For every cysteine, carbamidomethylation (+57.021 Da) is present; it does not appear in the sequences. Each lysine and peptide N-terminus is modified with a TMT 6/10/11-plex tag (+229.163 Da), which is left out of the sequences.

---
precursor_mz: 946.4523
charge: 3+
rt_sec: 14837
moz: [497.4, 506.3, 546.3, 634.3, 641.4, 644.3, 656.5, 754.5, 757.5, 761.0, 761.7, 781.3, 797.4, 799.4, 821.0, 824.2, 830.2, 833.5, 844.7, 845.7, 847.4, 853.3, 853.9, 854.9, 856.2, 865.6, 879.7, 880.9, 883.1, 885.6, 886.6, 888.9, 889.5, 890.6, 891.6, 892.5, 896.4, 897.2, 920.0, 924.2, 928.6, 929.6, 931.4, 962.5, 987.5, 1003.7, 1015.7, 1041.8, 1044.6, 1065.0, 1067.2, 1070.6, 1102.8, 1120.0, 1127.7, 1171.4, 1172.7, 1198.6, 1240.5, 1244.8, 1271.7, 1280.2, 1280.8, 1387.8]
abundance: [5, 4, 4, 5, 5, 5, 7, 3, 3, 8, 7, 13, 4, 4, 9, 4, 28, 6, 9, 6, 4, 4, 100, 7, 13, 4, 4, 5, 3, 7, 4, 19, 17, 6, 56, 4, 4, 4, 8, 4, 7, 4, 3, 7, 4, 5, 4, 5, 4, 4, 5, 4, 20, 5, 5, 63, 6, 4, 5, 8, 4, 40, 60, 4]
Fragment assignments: y4 = 497.4, y5 +H = 634.3, y7 +QA = 833.5, y8 +E = 962.5, b4 = 641.4, b5 +I = 754.5, b6 +M = 885.6, b14^2 = 888.9, b18^2 = 1102.8, b19^2 +H = 1171.4, b20^2 +F = 1244.8, b21^2 +A = 1280.2, b13-H2O^2 = 844.7, b6+i = 886.6
Top candidate: SPNIIMSDADMDWAVEQAHFALF
Reliability: probable
Chemical formula: C125[13C]4H190N29[15N]O38S2
Mass error: -1.9 ppm
Cleavages seen: 10 of 22
Protein's organism: Rattus norvegicus
Residues whose order the peaks leave open: S1-I4, S7-A14, Q17-A18, L22-F23

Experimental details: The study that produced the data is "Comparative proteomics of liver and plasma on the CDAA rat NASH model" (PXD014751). Material from Rattus norvegicus was analysed. Sample details: strain: Han Wistar (RjHan:WI); time: 12 weeks on diet; diet: CDAA and CSAA animals mixed in one TMT plex. Digest: trypsin. Fragmentation was carried out by CID, with Orbitrap Fusion Lumos as the instrument. Fragments were measured at unit resolution, so match them within 0.5 m/z.